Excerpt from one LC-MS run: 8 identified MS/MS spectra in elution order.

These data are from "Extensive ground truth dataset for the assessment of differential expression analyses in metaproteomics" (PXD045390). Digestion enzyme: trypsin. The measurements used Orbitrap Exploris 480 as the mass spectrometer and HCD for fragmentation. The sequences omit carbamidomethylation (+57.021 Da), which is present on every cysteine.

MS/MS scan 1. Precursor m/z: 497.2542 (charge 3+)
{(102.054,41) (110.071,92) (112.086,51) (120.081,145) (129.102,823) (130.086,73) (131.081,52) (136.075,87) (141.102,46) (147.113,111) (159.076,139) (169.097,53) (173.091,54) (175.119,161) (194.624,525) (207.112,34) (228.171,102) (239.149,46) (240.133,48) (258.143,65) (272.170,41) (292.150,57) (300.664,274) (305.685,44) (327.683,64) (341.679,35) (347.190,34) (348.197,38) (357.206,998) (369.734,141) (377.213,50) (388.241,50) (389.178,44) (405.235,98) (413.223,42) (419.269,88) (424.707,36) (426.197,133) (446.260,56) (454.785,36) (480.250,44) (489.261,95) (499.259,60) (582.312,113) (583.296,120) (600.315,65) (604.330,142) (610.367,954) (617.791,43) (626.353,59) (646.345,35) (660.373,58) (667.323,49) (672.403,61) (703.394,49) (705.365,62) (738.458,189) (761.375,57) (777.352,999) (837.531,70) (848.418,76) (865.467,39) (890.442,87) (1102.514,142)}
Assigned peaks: 777.35 is b6, 357.21 is y6(2+), 194.62 is y3(2+), 300.66 is y5(2+), 175.12 is y1, 120.08 is b2-17(2+), 1102.51 is b9, 583.30 is y5-17, 582.31 is y5-18, 136.08 is immonium Y, 890.44 is b7, 600.32 is y5, 499.26 is b4, 292.15 is y5-17(2+), 112.09 is immonium R-17, 388.24 is y3, 239.15 is b2-17, 389.18 is b6(2+), 617.79 is y10(2+), 102.05 is immonium E, 348.20 is y6-18(2+)
Suggested sequence: VRENYDLPDGRR
How sure: 99%

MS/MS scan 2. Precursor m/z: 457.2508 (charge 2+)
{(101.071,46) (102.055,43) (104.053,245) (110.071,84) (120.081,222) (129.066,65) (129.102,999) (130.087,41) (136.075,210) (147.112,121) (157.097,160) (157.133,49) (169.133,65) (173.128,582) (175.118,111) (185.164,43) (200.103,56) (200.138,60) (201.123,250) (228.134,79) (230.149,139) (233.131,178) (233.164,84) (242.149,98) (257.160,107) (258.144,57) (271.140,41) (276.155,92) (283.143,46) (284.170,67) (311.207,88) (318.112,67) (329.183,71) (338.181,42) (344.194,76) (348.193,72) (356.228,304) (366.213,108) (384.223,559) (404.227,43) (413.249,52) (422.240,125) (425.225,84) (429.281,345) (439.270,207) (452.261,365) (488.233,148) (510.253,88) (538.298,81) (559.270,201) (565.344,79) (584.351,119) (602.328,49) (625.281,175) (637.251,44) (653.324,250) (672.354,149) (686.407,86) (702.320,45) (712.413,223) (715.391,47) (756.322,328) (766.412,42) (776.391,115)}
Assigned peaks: 129.10 is y1-18, 559.27 is y5, 672.35 is y6, 488.23 is y4, 147.11 is y1, 242.15 is b3, 276.16 is y2, 129.07 is b2, 258.14 is y2-18, 101.07 is a2, 102.06 is immonium E, 130.09 is y1-17
Suggested sequence: AGLIAPDEK
How sure: 99%
Apparently also in the isolation window: SLFIPAHK [z=2] - 201.12 is b2, 284.17 is y2, 348.19 is b3, 452.26 is y4, 565.34 is y5, 712.41 is y6

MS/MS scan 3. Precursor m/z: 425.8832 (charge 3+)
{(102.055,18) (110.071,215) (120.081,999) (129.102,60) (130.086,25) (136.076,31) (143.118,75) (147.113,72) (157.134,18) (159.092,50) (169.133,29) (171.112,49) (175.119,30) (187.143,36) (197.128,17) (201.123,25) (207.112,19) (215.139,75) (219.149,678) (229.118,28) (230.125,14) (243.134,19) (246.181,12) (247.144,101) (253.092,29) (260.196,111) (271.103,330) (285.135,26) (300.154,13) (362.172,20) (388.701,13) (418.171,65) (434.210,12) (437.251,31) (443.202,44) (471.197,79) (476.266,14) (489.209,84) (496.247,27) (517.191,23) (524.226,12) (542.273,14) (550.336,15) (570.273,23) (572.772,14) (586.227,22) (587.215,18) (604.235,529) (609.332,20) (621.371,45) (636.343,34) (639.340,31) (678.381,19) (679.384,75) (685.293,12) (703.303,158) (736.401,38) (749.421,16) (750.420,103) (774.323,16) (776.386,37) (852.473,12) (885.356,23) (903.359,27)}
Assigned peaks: 110.07 is immonium H, 260.20 is y2, 215.14 is a2, 147.11 is y1, 129.10 is y1-18, 159.09 is immonium W, 776.39 is y6, 639.34 is y5, 136.08 is immonium Y, 130.09 is y1-17, 243.13 is b2, 102.06 is immonium E, 476.27 is y4, 572.77 is y9-18(2+), 230.13 is y4-17(2+), 388.70 is y6(2+)
Suggested sequence: IEAWHYTDLK
How sure: 90%
Apparently also in the isolation window: FVDAFHD [z=2] - 247.14 is b2, 271.10 is y2, 362.17 is b3, 418.17 is y3, 489.21 is y4, 604.24 is y5, 703.30 is y6

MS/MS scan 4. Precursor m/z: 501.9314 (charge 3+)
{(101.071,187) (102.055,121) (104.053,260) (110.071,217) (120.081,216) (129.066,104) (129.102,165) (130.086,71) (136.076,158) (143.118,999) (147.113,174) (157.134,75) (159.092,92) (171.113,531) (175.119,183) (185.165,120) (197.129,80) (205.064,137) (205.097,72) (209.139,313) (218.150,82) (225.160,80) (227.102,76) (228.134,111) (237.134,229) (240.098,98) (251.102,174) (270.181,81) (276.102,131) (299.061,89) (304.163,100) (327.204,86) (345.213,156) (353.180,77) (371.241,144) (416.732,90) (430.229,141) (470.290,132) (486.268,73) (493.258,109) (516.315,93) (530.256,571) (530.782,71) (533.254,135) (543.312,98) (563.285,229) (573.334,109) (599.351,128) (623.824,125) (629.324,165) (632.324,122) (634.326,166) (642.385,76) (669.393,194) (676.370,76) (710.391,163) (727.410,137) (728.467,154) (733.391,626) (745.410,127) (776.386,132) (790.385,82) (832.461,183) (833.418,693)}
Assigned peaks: 209.14 is a2, 104.05 is immonium M, 237.13 is b2, 110.07 is immonium H, 175.12 is y1, 634.33 is y11(2+), 710.39 is y6, 102.06 is immonium E, 573.33 is y5, 516.32 is y4
Suggested sequence: HVPEMTVHGLLDR
How sure: 90%
Apparently also in the isolation window: GLVGIAM[Oxidation]PTK [z=2] - 147.11 is y1, 171.11 is b2, 270.18 is b3, 327.20 is b4, 345.21 is y3, 563.29 is y5, 676.37 is y6, 733.39 is y7, 832.46 is y8

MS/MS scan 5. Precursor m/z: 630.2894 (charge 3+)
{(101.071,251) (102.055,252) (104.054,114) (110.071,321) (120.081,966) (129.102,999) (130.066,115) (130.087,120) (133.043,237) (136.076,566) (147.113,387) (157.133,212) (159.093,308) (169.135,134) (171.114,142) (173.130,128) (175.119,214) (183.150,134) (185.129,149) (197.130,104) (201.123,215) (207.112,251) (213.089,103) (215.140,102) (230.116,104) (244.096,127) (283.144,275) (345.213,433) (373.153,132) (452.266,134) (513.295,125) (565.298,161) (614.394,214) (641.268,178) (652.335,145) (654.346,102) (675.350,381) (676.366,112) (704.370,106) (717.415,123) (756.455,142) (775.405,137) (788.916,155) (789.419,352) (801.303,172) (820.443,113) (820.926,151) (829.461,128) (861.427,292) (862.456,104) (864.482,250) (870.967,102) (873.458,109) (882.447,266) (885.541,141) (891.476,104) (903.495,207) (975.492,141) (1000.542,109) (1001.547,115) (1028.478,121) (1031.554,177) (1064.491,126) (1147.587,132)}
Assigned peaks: 129.10 is y1-18, 345.21 is y3, 147.11 is y1, 675.35 is y6, 110.07 is immonium H, 159.09 is immonium W, 861.43 is y7, 102.06 is a1, 133.04 is immonium C(cam), 641.27 is b6, 801.30 is b7, 130.09 is y1-17, 104.05 is immonium M
Suggested sequence: EHM[Oxidation]GGICLNWGCIPTK
How sure: 90%

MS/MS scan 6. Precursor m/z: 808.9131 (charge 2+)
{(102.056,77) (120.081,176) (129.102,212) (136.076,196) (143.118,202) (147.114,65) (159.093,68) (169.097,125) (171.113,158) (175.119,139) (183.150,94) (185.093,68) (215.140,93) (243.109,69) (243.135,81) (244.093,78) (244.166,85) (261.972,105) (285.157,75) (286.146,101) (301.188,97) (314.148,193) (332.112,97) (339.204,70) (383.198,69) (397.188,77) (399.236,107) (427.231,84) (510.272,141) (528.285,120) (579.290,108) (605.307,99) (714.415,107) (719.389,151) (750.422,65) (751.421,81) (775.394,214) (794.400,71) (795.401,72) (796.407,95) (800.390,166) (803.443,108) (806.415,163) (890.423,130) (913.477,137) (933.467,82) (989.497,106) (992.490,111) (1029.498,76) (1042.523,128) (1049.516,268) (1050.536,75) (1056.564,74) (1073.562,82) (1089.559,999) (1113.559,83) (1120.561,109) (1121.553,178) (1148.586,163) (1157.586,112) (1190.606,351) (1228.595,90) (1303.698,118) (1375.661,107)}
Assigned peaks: 1089.56 is y9, 1190.61 is y10, 314.15 is b5, 120.08 is immonium F, 510.27 is b7-18, 175.12 is y1, 1303.70 is y11, 399.24 is y3-18, 427.23 is b6, 102.06 is immonium E, 243.11 is b4
Suggested sequence: GGGAALTPFGEELLER
How sure: 90%

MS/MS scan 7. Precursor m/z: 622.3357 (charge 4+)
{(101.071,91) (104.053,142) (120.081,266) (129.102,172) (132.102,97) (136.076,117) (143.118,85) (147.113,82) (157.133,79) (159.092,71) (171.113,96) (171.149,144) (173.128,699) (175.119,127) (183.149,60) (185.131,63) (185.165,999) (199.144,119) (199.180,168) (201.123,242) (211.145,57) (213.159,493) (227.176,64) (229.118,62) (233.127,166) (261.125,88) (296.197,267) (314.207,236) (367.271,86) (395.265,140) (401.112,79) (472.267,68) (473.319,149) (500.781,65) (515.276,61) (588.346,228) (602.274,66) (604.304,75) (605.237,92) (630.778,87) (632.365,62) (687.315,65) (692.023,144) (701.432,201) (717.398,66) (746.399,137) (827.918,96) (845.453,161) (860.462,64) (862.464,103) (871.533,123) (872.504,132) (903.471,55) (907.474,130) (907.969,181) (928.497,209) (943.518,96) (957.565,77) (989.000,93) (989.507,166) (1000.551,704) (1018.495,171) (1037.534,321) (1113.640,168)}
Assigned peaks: 185.17 is a2, 213.16 is b2, 1037.53 is y18(2+), 296.20 is b3-18, 314.21 is b3, 588.35 is y5, 701.43 is y6, 907.97 is y16(2+)+i, 989.51 is y17(2+)+i, 473.32 is y4, 692.02 is y18(3+), 395.27 is b4-18, 907.47 is y16(2+), 175.12 is y1, 871.53 is y8, 136.08 is immonium Y, 989.00 is y17(2+)
Suggested sequence: LVTVPYANDREDLEGLLDAVKR
How sure: 90%

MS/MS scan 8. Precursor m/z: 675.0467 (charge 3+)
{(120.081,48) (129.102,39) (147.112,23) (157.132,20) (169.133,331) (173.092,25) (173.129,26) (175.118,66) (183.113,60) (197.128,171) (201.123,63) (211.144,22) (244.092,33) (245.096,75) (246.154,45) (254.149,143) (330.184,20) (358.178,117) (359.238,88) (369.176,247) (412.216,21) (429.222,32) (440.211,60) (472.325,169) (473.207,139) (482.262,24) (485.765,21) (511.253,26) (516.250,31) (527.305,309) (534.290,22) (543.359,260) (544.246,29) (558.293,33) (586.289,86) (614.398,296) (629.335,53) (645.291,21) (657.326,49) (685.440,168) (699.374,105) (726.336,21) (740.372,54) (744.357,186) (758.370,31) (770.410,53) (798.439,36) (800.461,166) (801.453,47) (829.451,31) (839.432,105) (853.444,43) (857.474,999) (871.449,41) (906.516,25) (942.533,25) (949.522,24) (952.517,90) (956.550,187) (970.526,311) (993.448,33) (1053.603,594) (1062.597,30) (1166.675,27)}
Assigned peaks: 857.47 is y9, 1053.60 is y11, 169.13 is int PV-28, 970.53 is b9, 527.31 is y11(2+), 614.40 is y6, 543.36 is y5, 369.18 is int PVGD, 956.55 is y10, 744.36 is b7, 197.13 is int PV, 472.33 is y4, 685.44 is y7, 800.46 is y8, 254.15 is b3-18, 473.21 is int PM[Oxidation]ID, 358.18 is int PM[Oxidation]I, 699.37 is int PM[Oxidation]IDIL, 839.43 is b8-18, 952.52 is b9-18, 359.24 is y3, 586.29 is int PM[Oxidation]IDI, 245.10 is int PM[Oxidation], 175.12 is y1, 201.12 is b2, 440.21 is int PVGDA, 183.11 is b2-18, 629.34 is b6, 246.15 is y2, 244.09 is int GDA, 516.25 is b5, 1166.68 is y12, 511.25 is int PVGDAA, 173.13 is a2, 942.53 is a9, 173.09 is int TA, 211.14 is int LP
Suggested sequence: VTAPM[Oxidation]IDILPVGDAAAIIAR
How sure: 99%